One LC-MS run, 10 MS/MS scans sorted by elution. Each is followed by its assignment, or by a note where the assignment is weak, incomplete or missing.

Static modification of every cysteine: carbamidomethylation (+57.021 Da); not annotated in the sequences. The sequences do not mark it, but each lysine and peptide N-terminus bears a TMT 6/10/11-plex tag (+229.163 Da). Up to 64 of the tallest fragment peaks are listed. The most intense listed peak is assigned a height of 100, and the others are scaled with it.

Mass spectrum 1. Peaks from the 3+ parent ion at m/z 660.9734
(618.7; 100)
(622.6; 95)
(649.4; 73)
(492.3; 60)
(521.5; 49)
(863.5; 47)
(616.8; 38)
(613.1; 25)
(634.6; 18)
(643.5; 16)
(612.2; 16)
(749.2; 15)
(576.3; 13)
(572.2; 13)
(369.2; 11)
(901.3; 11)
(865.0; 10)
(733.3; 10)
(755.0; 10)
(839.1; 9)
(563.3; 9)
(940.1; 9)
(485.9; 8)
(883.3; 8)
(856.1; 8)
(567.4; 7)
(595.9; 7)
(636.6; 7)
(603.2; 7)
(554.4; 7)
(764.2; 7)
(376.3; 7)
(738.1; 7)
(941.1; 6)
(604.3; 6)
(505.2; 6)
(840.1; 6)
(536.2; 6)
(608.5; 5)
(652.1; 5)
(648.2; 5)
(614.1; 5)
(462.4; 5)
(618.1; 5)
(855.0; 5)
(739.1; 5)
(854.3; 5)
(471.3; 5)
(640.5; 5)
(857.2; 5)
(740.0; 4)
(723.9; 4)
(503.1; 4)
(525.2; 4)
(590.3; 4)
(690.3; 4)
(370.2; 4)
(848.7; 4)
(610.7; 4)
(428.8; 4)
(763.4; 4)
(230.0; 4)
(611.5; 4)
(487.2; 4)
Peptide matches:
  LCQPQNATTDSS[+79.9663]PPR	probable, 85%
  LCQPQNATTDS[+79.9663]SPPR	outside chance, 10%
The peaks do not settle the modification site.
Assigned peaks, assuming the first:
y3 369.2
y3 M+1 370.2
b2 503.1
b7++ 521.5
y5-H3PO4 525.2
y4 536.2
y10++ 563.3
b8++ 572.2
a3 603.2
b3-H2O or b9-H2O++ 613.1
b9++ 622.6
y6 738.1
y7 839.1
y7 M+1 840.1
y8 940.1
y8 M+1 941.1

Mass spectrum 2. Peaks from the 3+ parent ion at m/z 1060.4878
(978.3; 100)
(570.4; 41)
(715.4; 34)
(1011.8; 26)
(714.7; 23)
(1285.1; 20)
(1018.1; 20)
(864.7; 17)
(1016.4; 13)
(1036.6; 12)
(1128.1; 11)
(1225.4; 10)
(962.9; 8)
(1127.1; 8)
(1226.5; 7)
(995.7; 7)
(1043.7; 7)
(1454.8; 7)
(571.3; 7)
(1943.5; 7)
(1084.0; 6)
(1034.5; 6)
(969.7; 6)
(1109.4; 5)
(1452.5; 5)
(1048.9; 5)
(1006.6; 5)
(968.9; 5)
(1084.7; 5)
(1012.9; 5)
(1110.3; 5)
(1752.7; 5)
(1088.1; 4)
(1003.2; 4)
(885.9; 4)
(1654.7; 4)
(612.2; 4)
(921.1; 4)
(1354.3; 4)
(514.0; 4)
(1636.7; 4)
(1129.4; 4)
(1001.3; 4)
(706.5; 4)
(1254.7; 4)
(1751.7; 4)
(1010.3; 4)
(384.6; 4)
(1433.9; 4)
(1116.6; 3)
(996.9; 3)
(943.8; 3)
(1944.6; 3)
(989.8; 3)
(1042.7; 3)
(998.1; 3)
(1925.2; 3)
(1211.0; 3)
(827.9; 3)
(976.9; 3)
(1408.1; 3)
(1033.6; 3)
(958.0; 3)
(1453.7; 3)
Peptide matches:
  QSS[+79.9663]GEQSPDGGLPSDSSDGQGERPLNLR	uncertain, 40%
  QSSGEQS[+79.9663]PDGGLPSDSSDGQGERPLNLR	outside chance, 30%
  QS[+79.9663]SGEQSPDGGLPSDSSDGQGERPLNLR	outside chance, 30%
The peaks do not settle the modification site.
Assigned peaks, assuming the first:
y10++ 570.4
y13++ 714.7
y16++ 864.7
y17++ 921.1
y19++ 978.3
b18-H2O++ 1011.8
y21++ 1084.0
b9 1225.4
b9 M+1 1226.5
y11 1254.7
b12 1452.5
b14 1636.7
b15 1751.7
b15 M+1 1752.7

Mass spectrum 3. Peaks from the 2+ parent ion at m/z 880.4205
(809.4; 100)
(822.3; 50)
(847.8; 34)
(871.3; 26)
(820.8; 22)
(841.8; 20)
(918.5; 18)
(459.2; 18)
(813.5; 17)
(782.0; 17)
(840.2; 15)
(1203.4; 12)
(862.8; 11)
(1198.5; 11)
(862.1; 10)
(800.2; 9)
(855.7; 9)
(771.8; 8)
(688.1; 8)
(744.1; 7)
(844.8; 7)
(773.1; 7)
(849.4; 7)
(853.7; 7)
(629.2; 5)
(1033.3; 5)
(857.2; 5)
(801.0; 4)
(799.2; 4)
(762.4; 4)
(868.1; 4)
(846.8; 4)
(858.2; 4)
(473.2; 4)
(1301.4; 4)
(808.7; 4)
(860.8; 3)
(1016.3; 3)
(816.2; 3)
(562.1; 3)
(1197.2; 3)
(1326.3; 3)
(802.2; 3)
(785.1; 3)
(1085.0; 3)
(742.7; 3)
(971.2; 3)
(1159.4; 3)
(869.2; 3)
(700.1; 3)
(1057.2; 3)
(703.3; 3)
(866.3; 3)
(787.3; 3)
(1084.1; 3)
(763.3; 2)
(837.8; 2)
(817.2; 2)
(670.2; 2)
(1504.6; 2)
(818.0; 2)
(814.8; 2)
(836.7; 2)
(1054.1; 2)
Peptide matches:
  GGDTS[+79.9663]DTESSIIIR	favoured, 75%
  GGDT[+79.9663]SDTESSIIIR	outside chance, 15%
The peaks do not settle the modification site.
Assigned peaks, assuming the first:
b3 459.2
b5-H3PO4 629.2
prec-H2O++ 871.3
y8 918.5
b9 1159.4
y11-H3PO4 1203.4

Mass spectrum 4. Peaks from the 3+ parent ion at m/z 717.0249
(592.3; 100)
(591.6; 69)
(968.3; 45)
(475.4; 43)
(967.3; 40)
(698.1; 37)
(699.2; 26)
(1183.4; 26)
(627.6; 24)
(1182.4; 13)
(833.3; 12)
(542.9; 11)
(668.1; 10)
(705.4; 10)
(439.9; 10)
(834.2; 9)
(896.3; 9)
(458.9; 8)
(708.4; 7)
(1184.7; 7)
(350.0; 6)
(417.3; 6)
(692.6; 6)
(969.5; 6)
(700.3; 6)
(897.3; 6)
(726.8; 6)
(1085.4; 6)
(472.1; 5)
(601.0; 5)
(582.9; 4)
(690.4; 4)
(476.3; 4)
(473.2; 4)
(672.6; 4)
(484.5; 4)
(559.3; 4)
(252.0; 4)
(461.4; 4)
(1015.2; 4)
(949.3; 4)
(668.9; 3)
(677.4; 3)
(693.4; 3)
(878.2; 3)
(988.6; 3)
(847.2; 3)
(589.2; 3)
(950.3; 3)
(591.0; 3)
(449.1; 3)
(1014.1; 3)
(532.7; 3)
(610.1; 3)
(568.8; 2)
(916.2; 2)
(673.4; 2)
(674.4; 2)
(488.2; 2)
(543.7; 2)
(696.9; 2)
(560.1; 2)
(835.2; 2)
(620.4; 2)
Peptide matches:
  NQPEPTAPAT[+79.9663]PM[+15.9949]TSLLR	secure, 99%
Assigned peaks:
b2 472.1
y4 488.2
b8++ 532.7
y10-H3PO4++ or y9++ 542.9
y5 589.2
y10++ 591.6
y11++ 627.6
b4 or b11-H2O++ 698.1
y7 833.3
b6-H2O 878.2
b6 896.3
b6 M+1 897.3
b7 967.3
y9 1085.4
y10 1182.4

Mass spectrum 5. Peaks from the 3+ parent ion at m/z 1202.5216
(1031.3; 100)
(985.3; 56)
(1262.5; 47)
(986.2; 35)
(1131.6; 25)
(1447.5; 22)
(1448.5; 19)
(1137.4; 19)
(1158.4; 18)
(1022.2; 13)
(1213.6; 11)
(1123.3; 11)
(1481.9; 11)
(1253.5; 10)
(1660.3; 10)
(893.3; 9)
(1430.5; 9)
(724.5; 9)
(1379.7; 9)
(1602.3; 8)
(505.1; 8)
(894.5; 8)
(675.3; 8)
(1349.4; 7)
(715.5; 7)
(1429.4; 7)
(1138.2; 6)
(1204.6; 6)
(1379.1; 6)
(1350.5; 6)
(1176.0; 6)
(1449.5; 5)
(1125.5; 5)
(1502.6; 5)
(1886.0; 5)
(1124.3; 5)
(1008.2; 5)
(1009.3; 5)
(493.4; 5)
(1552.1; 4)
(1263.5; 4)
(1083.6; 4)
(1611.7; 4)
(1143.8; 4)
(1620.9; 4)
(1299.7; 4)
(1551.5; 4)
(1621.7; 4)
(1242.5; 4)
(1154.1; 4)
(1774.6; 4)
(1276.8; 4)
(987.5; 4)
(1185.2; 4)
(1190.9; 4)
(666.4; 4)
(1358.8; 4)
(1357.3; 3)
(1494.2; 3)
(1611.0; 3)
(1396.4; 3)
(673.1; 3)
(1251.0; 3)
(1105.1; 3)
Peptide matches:
  CDGS[+79.9663]PRTPPST[+79.9663]PPATANLSADDDFQNTDLR	uncertain, 40%
  CDGS[+79.9663]PRTPPSTPPATANLS[+79.9663]ADDDFQNTDLR	outside chance, 15%
  CDGS[+79.9663]PRTPPS[+79.9663]TPPATANLSADDDFQNTDLR	outside chance, 10%
The peaks do not settle the modification site.
Assigned peaks, assuming the first:
b7-H3PO4++ 493.4
b2 505.1
b11-H3PO4++ 724.5
y7 893.3
b7-H3PO4 985.3
b7-H3PO4 M+1 986.2
y8 1008.2
y19-H2O++ or y19-NH3++ 1022.2
y19++ 1031.3
y9 1123.3
y9 M+1 1124.3
y22++ 1213.6
y23-NH3++ or y23-H2O++ 1253.5
y23++ 1262.5
b22++ 1299.7
y12 1396.4
b24++ 1430.5
b11-H3PO4 1447.5
b11-H3PO4 M+1 1448.5
b26-H3PO4++ 1502.6
b27++ 1602.3

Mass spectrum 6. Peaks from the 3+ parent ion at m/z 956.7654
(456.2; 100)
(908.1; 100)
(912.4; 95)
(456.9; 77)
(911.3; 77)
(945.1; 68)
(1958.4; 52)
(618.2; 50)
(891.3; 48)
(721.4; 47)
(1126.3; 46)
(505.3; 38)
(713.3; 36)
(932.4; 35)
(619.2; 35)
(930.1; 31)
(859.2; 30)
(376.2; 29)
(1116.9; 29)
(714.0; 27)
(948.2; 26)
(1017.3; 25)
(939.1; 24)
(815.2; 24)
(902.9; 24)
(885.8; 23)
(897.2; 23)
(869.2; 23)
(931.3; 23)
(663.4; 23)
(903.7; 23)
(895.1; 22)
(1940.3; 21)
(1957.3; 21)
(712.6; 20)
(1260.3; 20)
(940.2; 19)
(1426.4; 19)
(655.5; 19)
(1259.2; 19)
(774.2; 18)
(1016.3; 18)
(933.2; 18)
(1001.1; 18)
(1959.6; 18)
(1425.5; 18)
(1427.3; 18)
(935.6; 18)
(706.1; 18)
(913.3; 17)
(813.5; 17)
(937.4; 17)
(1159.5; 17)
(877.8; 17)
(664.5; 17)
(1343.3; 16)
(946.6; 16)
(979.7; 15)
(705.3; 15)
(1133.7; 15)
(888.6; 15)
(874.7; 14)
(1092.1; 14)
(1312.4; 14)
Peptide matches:
  SSSDS[+79.9663]VEEETVDS[+79.9663]DTPPVLEK	outside chance, 15%
  SS[+79.9663]SDSVEEETVDS[+79.9663]DTPPVLEK	outside chance, 15%
  SSS[+79.9663]DSVEEETVDS[+79.9663]DTPPVLEK	outside chance, 15%
  SSSDS[+79.9663]VEEETVDSDT[+79.9663]PPVLEK	outside chance, 10%
The peaks do not settle the modification site.
Assigned peaks, assuming the first:
y1 376.2
y6++ 456.2
y2 505.3
y3 618.2
y10++ 705.3
y11-H3PO4++ 706.1
b11-H2O++ 721.4
b6-H3PO4 774.2
y6 911.3
b15-H3PO4++ 930.1
b15++ 979.7
b7 1001.1
b18-H2O++ 1116.9
b18++ 1126.3
b19-H3PO4++ 1133.7
b9 1259.2

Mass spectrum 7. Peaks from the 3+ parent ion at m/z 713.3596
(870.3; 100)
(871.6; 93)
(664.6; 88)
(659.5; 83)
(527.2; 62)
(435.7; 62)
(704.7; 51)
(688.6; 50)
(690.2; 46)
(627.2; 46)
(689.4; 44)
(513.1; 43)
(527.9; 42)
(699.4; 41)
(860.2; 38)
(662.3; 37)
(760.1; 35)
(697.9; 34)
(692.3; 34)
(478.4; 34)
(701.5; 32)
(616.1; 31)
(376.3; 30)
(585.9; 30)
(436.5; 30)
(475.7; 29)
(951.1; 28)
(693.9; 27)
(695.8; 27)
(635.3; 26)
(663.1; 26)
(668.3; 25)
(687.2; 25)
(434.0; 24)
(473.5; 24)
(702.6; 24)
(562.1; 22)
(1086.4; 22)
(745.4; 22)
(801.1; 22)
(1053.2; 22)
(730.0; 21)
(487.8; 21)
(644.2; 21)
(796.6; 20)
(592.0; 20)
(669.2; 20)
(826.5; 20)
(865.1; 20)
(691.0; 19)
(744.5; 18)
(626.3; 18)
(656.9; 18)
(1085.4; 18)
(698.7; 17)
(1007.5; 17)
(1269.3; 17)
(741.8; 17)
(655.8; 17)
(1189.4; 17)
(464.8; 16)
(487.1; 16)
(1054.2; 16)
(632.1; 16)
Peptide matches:
  AM[+15.9949]T[+79.9663]MPPVSQPEGSIVLR	uncertain, 50%
  AMT[+79.9663]M[+15.9949]PPVSQPEGSIVLR	outside chance, 30%
  AMTM[+15.9949]PPVS[+79.9663]QPEGSIVLR	outside chance, 10%
The peaks do not settle the modification site.
Assigned peaks, assuming the first:
y8++ 435.7
b9-H3PO4++ 585.9
y6 644.2
b4-H3PO4 662.3
y13++ 690.2
b4 760.1

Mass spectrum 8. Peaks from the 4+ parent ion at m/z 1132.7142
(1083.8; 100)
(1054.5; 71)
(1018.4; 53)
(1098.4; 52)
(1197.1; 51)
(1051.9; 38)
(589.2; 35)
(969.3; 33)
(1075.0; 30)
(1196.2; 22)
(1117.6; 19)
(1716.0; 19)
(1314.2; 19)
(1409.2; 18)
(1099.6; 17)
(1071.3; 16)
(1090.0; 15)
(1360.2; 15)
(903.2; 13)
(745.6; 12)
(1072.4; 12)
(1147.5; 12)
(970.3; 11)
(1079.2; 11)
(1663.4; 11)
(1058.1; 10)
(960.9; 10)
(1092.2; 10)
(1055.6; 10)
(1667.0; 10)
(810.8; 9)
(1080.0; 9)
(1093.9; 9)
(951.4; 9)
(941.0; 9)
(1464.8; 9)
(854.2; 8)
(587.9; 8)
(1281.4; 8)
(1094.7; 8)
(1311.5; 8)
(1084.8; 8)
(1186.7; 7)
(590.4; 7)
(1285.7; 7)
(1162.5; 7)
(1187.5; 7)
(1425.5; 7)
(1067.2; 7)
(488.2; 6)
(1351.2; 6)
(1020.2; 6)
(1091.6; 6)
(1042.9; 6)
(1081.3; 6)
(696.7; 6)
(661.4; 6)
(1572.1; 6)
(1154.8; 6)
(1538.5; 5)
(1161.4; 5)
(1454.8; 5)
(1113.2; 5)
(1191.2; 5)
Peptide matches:
  EETPPSVEPEEEEDT[+79.9663]EDAGLDDWEAM[+15.9949]AS[+79.9663]DEEREK	probable, 90%
  EETPPS[+79.9663]VEPEEEEDTEDAGLDDWEAM[+15.9949]AS[+79.9663]DEEREK	outside chance, 5%
The peaks do not settle the modification site.
Assigned peaks, assuming the first:
y8-H3PO4++ 587.9
b3 589.2
b3 M+1 590.4
y10-H3PO4++ 696.7
y10++ 745.6
y12-H3PO4++ 854.2
y12++ 903.2
b7-H2O 951.4
y13++ 960.9
b7 969.3
b7 M+1 970.3
y14++ 1018.4
y16-H3PO4++ 1054.5
y15++ 1075.0
y17-H3PO4++ 1090.0
b8 1098.4
b18-H3PO4++ 1113.2
y18-H3PO4++ 1147.5
y18++ 1196.2
y30+++ or y31-H3PO4+++ 1281.4
y21-H3PO4++ 1360.2
y21++ 1409.2
a11 1425.5
y25++ 1667.0
y26++ 1716.0

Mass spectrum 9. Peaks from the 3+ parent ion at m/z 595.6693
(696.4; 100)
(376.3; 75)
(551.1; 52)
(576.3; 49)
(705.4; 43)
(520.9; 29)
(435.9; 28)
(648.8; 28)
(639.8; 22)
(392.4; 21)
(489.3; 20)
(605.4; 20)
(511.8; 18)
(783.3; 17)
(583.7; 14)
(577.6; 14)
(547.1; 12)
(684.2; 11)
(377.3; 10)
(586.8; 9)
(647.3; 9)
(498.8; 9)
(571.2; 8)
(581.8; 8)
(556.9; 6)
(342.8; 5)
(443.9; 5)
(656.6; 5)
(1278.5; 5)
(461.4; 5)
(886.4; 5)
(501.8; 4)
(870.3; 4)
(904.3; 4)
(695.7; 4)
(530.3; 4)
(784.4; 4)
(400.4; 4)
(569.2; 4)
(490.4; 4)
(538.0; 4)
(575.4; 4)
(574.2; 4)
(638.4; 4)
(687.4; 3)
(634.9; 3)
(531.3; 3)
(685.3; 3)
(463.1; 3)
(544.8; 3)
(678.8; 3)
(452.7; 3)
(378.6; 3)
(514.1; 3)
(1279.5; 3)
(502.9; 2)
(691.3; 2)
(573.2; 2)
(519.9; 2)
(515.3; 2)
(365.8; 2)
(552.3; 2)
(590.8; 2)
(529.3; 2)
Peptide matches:
  NLNLVSS[+79.9663]TASIK	uncertain, 55%
  NLNLVSST[+79.9663]ASIK	uncertain, 40%
The peaks do not settle the modification site.
Assigned peaks, assuming the first:
y1 376.3
y1 M+1 377.3
b5++ 392.4
b6++ 435.9
y7-H3PO4++ 452.7
y2 489.3
y2 M+1 490.4
y7++ 501.8
b8-H3PO4++ 520.9
y8++ 551.1
b3 571.2
y3 576.3
b9++ 605.4
b10-H2O++ 639.8
y4 647.3
b10++ 648.8
b4 684.2
b4 M+1 685.3
b11-H2O++ 696.4
b11++ 705.4
b5 783.3
b5 M+1 784.4
b6 870.3

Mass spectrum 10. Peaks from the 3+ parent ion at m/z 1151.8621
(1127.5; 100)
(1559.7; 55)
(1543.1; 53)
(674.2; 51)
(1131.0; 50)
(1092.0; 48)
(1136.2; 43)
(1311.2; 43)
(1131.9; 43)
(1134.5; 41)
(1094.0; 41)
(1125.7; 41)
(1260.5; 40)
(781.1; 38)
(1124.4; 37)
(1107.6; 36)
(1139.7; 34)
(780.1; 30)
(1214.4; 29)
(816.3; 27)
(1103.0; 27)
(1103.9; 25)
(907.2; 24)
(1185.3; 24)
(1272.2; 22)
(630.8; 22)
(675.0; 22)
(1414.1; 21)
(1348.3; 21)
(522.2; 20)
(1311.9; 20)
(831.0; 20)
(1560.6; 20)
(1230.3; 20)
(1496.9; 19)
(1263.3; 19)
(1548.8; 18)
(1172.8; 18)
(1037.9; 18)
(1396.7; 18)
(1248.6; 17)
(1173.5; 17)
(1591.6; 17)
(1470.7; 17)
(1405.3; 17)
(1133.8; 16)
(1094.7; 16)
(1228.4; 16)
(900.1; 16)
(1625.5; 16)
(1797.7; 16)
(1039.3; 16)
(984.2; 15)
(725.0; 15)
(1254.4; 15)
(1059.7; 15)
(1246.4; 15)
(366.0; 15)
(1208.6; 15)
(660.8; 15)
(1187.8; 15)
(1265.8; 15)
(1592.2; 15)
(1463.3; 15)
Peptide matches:
  GGEAT[+79.9663]WSGSEFEISFPDSPGAQAQADHLPR	uncertain, 60%
  GGEATWS[+79.9663]GSEFEISFPDSPGAQAQADHLPR	outside chance, 25%
The peaks do not settle the modification site.
Assigned peaks, assuming the first:
y4 522.2
y13++ 674.2
b5 725.0
y15++ 780.1
y8 907.2
y20++ 1092.0
b9-H2O 1124.4
b20-H3PO4++ 1125.7
b10-H3PO4 1173.5
y23++ 1228.4
y12 1260.5
y24++ 1272.2
b28-H3PO4++ 1543.1
y15 1559.7
y15 M+1 1560.6
b28++ or b29-H3PO4++ 1591.6

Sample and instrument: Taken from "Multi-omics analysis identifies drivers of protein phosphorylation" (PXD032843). The biological material was derived from Mus musculus. Recorded for this sample: strain: Collaborative Cross strains (mixed in multiplex); material: liver; treatment: fasted 6 hours; extract: Fe-NTA phosphopeptide enrichment; multiplexed samples: male and female mice of 58 Collaborative Cross strains plus pooled reference. Enzyme: trypsin. Fragmentation method: CID. Fragment tolerance: 0.5 m/z.